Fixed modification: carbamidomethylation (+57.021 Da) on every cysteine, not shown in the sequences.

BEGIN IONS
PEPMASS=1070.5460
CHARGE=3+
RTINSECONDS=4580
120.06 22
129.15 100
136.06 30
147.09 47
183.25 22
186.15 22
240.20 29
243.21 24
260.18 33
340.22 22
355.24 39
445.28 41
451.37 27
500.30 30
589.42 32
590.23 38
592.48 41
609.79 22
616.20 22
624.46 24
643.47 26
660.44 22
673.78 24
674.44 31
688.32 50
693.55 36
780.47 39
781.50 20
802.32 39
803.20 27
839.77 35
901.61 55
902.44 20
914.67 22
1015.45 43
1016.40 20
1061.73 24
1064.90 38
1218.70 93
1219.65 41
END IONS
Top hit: [Delta:H(2)C(2)]-RGDYAVNVNYSVQNAGEKPLEVSTFGQLK (0.85); another sequence or form (0.15)
Calculated monoisotopic mass: 3208.6153 Da | Error: +0.3 ppm | Share of listed intensity explained: 89% | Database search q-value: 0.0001 | Precursor neutral mass: 3208.616 Da | Residues the ladder does not order: Y4-A5, N7-V8, S11-V12, Q13-A15, G16-K18, P19-V22, G26-Q27
Fragment matches:
120.06: imm. F
129.15: y1-H2O
136.06: imm. Y
147.09: y1
183.25: b1
240.20: b2
243.21: y2-NH3
260.18: y2
355.24: b3
445.28: y4
451.37: b8++
500.30: b4-H2O
589.42: b5
590.23: b10++
592.48: y5
609.79: y11++
616.20: y17+++
624.46: b11-H2O++
660.44: a6
673.78: y12++ or b12-H2O++
688.32: b6
693.55: y6
780.47: y7
781.50: y7 13C
802.32: b7 or y15++
839.77: b15++
901.61: b8
902.44: b8 13C
914.67: y17-H2O++
1015.45: b9
1016.40: b9 13C
1064.90: parent-H2O+++
1218.70: y11
1219.65: y11 13C

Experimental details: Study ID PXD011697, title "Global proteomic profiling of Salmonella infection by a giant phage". Conditions of this sample: organism: Salmonella enterica serovar Typhimurium; material: cells; medium: M9CA medium with glucose. Protein digestion was performed with trypsin. Spectrometer: Orbitrap Fusion Lumos. Fragment m/z values are accurate only to about 0.5.